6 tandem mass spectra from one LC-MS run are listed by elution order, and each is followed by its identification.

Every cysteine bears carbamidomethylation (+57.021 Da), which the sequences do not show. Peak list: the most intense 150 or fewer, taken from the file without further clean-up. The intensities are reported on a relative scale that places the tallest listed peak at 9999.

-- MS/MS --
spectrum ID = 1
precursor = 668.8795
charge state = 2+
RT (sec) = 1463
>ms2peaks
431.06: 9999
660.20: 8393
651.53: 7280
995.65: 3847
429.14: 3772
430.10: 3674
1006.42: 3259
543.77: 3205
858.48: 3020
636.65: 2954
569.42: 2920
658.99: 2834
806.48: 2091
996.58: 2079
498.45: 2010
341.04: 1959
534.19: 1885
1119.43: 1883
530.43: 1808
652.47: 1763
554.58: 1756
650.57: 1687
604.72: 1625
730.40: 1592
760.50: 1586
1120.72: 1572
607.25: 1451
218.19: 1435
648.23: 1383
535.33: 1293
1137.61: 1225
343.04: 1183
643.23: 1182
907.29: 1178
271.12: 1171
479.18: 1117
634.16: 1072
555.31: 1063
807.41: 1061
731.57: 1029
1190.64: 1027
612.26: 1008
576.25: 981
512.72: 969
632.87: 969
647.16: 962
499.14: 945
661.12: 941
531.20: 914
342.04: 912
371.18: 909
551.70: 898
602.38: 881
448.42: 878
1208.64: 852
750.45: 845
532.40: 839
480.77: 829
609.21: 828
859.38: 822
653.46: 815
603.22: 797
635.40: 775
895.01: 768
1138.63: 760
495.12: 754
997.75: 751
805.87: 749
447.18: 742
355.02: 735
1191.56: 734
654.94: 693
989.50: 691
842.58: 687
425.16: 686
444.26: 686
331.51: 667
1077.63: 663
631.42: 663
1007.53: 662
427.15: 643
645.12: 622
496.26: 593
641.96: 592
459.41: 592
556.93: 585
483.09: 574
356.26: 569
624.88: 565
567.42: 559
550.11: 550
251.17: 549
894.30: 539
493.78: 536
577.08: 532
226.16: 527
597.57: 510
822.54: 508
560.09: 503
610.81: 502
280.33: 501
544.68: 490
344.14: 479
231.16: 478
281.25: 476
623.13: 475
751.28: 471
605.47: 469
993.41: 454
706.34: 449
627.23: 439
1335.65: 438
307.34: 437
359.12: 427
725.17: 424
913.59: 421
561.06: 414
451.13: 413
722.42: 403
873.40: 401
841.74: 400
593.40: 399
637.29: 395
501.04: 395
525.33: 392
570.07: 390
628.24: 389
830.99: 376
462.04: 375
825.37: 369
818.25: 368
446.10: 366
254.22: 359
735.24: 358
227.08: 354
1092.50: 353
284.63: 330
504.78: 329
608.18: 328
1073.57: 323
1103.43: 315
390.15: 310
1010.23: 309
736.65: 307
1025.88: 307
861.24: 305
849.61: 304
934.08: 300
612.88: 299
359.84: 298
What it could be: {"AQAAHQQASLLAK": 0.99}
Precursor mass error: +13.9 ppm
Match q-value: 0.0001
Labelled peaks: 218.19 y2+, 254.22 b3-NH3+, 271.12 b3+, 444.26 y4+, 451.13 a5+, 479.18 b5+, 498.45 y9++, 569.42 y11++, 602.38 y6+, 607.25 b6+, 608.18 b6+ iso1, 660.20 precursor-H2O++, 730.40 y7+, 735.24 b7+, 806.48 b8+, 807.41 b8+ iso1, 858.48 y8+, 859.38 y8+ iso1, 989.50 b10-NH3+, 995.65 y9+, 996.58 y9+ iso1, 1006.42 b10+, 1007.53 b10+ iso1, 1119.43 b11+, 1137.61 y11+, 1138.63 y11+ iso1, 1190.64 b12+, 1191.56 b12+ iso1

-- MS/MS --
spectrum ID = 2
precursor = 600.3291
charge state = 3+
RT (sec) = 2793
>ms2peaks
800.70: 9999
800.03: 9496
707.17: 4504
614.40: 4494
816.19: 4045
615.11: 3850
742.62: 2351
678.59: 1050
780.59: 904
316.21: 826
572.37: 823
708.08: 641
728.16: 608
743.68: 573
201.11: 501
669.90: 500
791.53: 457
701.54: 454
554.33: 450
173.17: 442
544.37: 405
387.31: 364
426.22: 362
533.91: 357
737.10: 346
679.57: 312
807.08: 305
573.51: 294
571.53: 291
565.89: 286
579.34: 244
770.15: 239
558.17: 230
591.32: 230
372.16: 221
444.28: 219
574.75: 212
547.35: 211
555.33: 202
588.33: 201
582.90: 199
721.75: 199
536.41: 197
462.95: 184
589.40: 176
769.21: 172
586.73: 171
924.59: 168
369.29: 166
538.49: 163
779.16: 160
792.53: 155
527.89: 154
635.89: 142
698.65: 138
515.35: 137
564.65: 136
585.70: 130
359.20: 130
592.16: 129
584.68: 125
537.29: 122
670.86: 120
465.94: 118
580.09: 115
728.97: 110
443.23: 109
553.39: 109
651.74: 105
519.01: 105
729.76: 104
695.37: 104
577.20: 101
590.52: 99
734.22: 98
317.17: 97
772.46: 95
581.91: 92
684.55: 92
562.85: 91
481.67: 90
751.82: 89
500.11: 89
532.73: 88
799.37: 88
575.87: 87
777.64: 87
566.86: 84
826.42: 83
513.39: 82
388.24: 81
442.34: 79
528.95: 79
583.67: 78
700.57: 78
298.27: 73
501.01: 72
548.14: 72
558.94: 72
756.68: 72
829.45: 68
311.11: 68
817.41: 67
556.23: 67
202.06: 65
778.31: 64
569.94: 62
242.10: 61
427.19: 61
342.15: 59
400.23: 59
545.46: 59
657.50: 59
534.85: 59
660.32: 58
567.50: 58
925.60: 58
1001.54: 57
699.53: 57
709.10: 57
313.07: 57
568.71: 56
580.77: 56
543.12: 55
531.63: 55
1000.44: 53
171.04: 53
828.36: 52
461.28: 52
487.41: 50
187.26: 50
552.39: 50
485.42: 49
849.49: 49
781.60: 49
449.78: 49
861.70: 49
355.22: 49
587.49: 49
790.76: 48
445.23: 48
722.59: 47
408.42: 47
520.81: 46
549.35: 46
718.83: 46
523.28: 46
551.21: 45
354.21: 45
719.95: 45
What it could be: {"SIDAGQPPVLSCSALKR": 0.90}
Precursor mass error: +13.7 ppm
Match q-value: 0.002
Labelled peaks: 173.17 a2+, 201.11 b2+, 316.21 b3+, 387.31 b4+, 388.24 b4+ iso1, 426.22 b5-H2O+, 427.19 b5-H2O+ iso1, 444.28 b5+, 445.23 b5+ iso1, 544.37 a6+, 554.33 b6-H2O+, 572.37 b6+, 573.51 b6+ iso1, 614.40 y11++, 678.59 y12++, 707.17 y13++, 742.62 y14++, 800.03 y15++

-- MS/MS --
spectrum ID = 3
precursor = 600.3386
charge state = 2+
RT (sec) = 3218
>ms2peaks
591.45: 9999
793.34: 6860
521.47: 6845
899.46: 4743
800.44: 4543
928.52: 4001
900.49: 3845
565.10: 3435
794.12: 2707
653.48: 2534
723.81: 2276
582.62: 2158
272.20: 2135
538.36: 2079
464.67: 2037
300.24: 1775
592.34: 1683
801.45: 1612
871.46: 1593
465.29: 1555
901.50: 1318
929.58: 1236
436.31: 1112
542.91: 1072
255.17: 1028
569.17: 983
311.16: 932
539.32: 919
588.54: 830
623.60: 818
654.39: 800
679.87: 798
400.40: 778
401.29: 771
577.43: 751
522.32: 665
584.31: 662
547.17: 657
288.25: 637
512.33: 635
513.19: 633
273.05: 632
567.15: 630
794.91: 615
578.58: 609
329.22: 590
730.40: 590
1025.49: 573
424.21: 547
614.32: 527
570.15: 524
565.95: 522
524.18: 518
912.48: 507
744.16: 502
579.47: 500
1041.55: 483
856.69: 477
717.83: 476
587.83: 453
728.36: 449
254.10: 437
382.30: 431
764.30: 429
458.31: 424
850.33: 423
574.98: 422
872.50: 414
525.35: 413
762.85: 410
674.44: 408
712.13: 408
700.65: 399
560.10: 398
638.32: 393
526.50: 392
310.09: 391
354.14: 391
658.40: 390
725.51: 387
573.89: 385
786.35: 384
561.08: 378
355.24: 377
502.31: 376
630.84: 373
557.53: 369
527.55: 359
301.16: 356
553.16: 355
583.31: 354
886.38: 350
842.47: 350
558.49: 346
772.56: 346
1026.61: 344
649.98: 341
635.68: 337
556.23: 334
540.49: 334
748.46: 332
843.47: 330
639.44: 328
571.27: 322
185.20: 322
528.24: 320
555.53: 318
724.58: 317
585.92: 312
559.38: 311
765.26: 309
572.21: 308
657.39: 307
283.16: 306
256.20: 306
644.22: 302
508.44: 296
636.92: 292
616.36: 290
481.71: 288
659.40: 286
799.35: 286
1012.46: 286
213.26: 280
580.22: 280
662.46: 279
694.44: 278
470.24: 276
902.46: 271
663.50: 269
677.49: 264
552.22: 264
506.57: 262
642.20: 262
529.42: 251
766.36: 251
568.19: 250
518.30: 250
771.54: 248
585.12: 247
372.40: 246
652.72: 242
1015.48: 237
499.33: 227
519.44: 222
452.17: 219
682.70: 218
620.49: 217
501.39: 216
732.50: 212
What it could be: {"ASLGAFDHLIR": 0.99}
Precursor mass error: +14.0 ppm
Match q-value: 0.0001
Labelled peaks: 255.17 b3-NH3+, 272.20 b3+, 288.25 y2+, 311.16 b4-H2O+, 329.22 b4+, 436.31 y7++, 464.67 y8++, 521.47 y9++, 538.36 y4+, 539.32 y4+ iso1, 565.10 y10++, 591.45 precursor-H2O++, 653.48 y5+, 654.39 y5+ iso1, 799.35 b8+, 800.44 y6+, 801.45 y6+ iso1, 871.46 y7+, 872.50 y7+ iso1, 912.48 b9+, 928.52 y8+, 929.58 y8+ iso1, 1025.49 b10+, 1026.61 b10+ iso1

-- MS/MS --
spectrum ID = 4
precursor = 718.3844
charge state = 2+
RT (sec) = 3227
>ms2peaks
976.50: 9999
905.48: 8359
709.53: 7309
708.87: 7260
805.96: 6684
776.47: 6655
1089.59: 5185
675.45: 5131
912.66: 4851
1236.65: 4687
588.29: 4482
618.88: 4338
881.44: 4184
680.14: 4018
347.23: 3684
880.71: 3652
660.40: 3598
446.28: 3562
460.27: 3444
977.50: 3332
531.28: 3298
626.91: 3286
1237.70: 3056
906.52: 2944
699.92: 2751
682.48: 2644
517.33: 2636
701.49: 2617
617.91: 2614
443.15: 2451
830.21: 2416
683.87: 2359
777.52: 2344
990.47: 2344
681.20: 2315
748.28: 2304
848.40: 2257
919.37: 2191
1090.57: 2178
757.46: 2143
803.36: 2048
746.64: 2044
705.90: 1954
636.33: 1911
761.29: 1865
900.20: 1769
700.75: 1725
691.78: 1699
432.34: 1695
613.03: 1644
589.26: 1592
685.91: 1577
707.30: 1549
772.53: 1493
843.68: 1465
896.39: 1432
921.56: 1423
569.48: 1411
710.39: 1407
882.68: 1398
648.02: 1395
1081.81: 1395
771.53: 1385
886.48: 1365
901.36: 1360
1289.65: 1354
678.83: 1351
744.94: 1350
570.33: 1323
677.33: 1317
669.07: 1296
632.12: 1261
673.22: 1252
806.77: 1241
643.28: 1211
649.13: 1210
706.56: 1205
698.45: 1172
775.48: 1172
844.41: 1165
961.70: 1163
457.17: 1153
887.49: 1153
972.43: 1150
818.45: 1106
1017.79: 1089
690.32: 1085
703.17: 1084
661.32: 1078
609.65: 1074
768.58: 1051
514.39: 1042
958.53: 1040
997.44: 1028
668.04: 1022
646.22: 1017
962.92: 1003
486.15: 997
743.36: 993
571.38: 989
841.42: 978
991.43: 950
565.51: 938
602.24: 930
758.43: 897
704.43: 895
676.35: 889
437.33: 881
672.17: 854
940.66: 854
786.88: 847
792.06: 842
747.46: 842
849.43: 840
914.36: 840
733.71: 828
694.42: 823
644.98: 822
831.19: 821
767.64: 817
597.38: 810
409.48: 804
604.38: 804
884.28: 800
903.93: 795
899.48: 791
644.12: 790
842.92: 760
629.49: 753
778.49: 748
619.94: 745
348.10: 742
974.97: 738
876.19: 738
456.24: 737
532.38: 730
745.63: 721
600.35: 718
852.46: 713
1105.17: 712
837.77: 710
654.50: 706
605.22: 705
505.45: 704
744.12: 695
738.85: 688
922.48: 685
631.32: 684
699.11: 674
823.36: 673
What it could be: {"AQFLAETSAADLAK": 0.99}
Precursor mass error: +13.1 ppm
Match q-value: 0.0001
Labelled peaks: 347.23 b3+, 446.28 y4+, 460.27 b4+, 517.33 y5+, 531.28 b5+, 532.38 b5+ iso1, 588.29 y6+, 589.26 y6+ iso1, 618.88 y12++, 643.28 b6-NH3+, 660.40 b6+, 661.32 b6+ iso1, 675.45 y7+, 676.35 y7+ iso1, 709.53 precursor-H2O++, 743.36 b7-H2O+, 776.47 y8+, 777.52 y8+ iso1, 848.40 b8+, 849.43 b8+ iso1, 905.48 y9+, 906.52 y9+ iso1, 958.53 y10-H2O+, 976.50 y10+, 977.50 y10+ iso1, 990.47 b10+, 991.43 b10+ iso1, 1089.59 y11+, 1090.57 y11+ iso1, 1236.65 y12+, 1237.70 y12+ iso1, 1289.65 b13+

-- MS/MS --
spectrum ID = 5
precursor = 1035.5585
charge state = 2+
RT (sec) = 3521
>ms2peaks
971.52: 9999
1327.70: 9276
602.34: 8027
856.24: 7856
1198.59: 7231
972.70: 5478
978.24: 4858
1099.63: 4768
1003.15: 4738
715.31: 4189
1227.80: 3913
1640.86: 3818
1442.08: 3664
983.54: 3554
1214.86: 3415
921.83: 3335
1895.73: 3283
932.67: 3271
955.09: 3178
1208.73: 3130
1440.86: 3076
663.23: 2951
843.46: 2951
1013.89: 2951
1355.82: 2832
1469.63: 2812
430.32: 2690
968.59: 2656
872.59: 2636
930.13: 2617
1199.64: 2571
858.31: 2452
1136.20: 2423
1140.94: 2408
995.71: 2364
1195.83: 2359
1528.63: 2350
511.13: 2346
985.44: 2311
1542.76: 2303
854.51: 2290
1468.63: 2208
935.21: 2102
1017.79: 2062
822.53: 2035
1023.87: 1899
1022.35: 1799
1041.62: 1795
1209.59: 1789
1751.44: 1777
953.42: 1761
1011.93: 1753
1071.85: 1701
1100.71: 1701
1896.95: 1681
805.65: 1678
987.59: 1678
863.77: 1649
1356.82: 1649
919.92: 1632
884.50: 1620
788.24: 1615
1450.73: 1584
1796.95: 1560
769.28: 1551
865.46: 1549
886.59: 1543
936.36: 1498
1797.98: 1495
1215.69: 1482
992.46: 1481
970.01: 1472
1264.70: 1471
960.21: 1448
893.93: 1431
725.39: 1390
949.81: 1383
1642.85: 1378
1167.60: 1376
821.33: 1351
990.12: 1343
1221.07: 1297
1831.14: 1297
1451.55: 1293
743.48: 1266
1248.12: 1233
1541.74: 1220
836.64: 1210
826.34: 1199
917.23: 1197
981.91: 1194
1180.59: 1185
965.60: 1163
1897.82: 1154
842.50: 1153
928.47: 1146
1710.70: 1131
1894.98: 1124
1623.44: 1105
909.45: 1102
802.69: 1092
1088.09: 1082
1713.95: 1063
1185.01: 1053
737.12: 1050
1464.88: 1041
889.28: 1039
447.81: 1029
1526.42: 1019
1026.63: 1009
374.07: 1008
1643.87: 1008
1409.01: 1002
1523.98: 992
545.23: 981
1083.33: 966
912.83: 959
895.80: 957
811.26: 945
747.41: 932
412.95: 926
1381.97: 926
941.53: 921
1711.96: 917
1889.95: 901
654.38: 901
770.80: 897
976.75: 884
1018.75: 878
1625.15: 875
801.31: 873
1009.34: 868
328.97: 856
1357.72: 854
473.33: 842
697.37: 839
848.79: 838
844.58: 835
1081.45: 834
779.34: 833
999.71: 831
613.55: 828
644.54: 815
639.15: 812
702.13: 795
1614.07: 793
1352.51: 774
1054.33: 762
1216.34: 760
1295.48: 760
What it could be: {"VEGAATTLEVQQQLGDGVVR": 0.99}
Precursor mass error: +13.1 ppm
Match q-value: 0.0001
Labelled peaks: 430.32 y4+, 545.23 y5+, 602.34 y6+, 697.37 y7-H2O+, 715.31 y7+, 725.39 b8-H2O+, 743.48 b8+, 843.46 y8+, 844.58 y8+ iso1, 854.51 b9-H2O+, 872.59 b9+, 921.83 y18++, 971.52 y9+ or b10+, 1026.63 precursor-H2O++, 1099.63 y10+, 1100.71 y10+ iso1, 1198.59 y11+, 1199.64 y11+ iso1, 1327.70 y12+, 1440.86 y13+, 1450.73 b14-H2O+, 1451.55 b14-H2O+ iso1, 1541.74 y14+, 1640.86 b16+, 1642.85 y15+, 1643.87 y15+ iso1, 1713.95 y16+, 1796.95 b18+, 1797.98 b18+ iso1

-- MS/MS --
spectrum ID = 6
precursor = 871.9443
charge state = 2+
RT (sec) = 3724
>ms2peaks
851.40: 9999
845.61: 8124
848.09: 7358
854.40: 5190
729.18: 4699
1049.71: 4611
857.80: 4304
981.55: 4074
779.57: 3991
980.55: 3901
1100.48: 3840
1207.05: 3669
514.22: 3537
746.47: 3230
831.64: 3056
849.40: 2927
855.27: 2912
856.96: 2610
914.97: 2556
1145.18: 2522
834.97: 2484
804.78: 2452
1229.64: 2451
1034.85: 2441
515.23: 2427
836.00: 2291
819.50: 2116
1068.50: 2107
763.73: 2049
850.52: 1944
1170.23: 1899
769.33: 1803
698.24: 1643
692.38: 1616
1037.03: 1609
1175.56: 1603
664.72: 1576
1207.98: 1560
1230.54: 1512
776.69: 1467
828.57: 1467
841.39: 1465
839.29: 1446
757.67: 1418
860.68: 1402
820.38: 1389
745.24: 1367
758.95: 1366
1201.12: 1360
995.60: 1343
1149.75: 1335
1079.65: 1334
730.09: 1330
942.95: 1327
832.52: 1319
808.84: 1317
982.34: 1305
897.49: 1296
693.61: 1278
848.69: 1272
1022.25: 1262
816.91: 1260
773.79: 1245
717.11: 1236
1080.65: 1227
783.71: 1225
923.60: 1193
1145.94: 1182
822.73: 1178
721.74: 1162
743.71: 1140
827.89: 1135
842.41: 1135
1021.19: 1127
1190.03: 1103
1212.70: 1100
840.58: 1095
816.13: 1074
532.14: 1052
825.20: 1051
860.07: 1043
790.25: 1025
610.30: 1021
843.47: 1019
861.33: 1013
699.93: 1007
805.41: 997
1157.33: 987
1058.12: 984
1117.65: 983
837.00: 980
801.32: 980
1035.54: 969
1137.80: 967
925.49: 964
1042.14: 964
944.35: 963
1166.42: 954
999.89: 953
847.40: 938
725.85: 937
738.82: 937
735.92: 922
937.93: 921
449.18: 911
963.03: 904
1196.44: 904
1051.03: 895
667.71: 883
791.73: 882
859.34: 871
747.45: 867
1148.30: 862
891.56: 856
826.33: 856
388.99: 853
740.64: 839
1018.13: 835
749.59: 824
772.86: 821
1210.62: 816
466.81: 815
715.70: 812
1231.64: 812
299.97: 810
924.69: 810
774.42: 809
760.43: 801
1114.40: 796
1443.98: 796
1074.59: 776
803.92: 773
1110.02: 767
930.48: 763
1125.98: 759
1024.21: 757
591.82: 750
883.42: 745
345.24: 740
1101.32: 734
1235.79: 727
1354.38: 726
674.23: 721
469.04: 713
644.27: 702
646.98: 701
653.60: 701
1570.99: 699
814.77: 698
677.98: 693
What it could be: {"MNSAEMVGPQALPELR": 0.90}
Precursor mass error: +14.3 ppm
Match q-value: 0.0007
Labelled peaks: 514.22 y4+, 698.24 y6+, 745.24 b7-H2O+, 749.59 y14++, 923.60 y8+, 924.69 y8+ iso1, 980.55 y9+, 1079.65 y10+, 1210.62 y11+, 1229.64 b12+, 1230.54 b12+ iso1

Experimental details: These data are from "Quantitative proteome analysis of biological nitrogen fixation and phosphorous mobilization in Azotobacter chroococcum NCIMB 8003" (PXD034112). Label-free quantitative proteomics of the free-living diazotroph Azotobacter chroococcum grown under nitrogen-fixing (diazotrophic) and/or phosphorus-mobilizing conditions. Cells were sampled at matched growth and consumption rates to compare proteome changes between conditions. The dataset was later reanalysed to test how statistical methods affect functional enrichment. Sample conditions: organism: Azotobacter chroococcum; strain: NCIMB 8003; material: cells. The digesting enzyme was trypsin. Note that the data were acquired on Orbitrap Fusion with CID fragmentation. Fragments were measured at unit resolution, so match them within 0.5 m/z.